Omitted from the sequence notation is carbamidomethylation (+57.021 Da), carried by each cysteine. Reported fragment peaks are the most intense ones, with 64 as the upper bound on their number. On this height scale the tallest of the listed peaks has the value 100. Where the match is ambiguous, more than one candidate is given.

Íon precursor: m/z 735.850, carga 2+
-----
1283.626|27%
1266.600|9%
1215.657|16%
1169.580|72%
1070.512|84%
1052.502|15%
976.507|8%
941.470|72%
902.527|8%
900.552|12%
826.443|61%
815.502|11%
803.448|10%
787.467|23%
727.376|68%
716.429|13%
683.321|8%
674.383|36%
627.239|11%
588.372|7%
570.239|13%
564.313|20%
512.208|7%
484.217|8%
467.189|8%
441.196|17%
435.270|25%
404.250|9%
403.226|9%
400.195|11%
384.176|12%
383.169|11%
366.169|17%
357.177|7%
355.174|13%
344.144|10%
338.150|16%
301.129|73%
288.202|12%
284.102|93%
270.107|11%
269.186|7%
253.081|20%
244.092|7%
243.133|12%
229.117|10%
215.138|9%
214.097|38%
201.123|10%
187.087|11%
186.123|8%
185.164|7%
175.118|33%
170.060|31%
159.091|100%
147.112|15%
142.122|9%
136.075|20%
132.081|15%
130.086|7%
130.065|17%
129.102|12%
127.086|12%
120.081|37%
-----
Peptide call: WNVEDVYEFIR at M+1, very likely, 90%
Chemical formula: C69H96N16O20 | Calculated mass: 1468.6987 Da | Explained intensity: 63% | From protein: Polyhomeotic-like protein 2 (PHC2, Q8IXK0) | Protein's organism: Homo sapiens
Labelled peaks: 120.081: immonium F | 136.075: immonium Y | 159.091: immonium W | 175.118: y1 | 201.123: internal VE-CO | 229.117: internal VE | 284.102: b2-NH3 | 288.202: y2 | 301.129: b2 | 344.144: internal VED | 383.169: b3-NH3 | 400.195: b3 | 435.270: y3 | 512.208: b4-NH3 | 564.313: y4 | 627.239: b5-NH3 | 727.376: y5 | 826.443: y6 | 941.470: y7 | 1052.502: y8-H2O | 1070.512: y8 | 1169.580: y9 | 1266.600: y10-NH3 | 1283.626: y10

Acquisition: The sample was taken from Homo sapiens. Conditions of this sample: run type: fraction series; strain: HEK293; material: cells; dose: 250 µg peptide; fraction: 02. Protein cleavage by trypsin. The experiment used HCD for fragmentation.